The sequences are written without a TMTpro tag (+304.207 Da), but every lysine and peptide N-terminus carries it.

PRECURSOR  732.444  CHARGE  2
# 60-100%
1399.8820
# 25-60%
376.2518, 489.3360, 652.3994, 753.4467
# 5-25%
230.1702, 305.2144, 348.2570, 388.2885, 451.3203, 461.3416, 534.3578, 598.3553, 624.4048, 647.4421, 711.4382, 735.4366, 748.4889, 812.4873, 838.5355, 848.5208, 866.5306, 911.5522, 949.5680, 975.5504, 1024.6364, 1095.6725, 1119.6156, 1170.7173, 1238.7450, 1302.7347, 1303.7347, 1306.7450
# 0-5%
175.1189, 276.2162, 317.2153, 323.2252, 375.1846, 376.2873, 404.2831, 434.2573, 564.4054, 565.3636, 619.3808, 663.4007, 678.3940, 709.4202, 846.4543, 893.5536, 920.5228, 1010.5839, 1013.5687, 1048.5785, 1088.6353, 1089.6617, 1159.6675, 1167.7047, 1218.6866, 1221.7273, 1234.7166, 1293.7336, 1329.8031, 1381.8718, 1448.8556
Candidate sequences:
#1 ALYTLM[Oxidation]K | secure
Modified residues: oxidation on M6
Calculated monoisotopic mass: 1462.8715 Da
Matched intensity: 57%
Bonds covered: 6 of 6
Taxon: Mus musculus
Residues whose order the peaks leave open: none
Fragment assignments: 451.3203 -> y1, 598.3553 -> y2, 711.4382 -> y3, 812.4873 -> y4, 975.5504 -> y5, 1088.6353 -> y6, 376.2518 -> b1, 489.3360 -> b2, 652.3994 -> b3, 753.4467 -> b4, 866.5306 -> b5, 1013.5687 -> b6, 534.3578 -> y2-CH4SO, 647.4421 -> y3-CH4SO, 748.4889 -> y4-CH4SO, 911.5522 -> y5-CH4SO, 1024.6364 -> y6-CH4SO, 735.4366 -> b4-H2O, 848.5208 -> b5-H2O, 949.5680 -> b6-CH4SO, 348.2570 -> a1, 461.3416 -> a2, 624.4048 -> a3, 838.5355 -> a5, 305.2144 -> intact tag

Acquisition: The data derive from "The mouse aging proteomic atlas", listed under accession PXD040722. The origin of the sample is Mus musculus. Enzyme used for proteolysis: trypsin. Spectrometer: Orbitrap Fusion Lumos.